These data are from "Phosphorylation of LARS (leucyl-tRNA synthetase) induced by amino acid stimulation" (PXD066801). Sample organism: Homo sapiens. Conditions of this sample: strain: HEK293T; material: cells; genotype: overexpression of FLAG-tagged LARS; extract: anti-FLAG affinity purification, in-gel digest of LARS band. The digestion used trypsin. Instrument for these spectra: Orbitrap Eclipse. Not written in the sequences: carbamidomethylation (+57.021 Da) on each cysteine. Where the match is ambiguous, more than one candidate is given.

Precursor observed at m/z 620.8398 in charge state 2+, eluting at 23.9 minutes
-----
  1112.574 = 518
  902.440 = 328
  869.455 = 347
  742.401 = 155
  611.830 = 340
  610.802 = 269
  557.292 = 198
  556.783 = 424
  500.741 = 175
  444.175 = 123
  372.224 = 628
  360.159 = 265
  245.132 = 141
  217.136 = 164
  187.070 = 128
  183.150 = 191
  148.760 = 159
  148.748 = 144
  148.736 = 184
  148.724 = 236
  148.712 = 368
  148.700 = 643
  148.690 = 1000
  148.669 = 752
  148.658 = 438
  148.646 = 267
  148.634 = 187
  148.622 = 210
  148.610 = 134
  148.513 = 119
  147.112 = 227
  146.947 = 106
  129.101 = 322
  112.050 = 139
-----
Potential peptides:
1. KPLCELQPGAK (99%)
Calculated mass: 1239.6645 Da | Bond coverage: 5 of 10 | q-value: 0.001 | Protein: Bifunctional glutamate/proline--tRNA ligase (EPRS1, P07814) | Location: 1484-1494 | Protein's organism: Homo sapiens | Cleavage: one end was not made by the enzyme | Order taken from the database: P2-L3, E5-Q7, P8-A10
Labelled peaks:
129.101	y1-H2O
147.112	y1
372.224	y4
556.783	y10^2+
611.830	p-H2O^2+
742.401	y7
869.455	b7
902.440	y8
1112.574	y10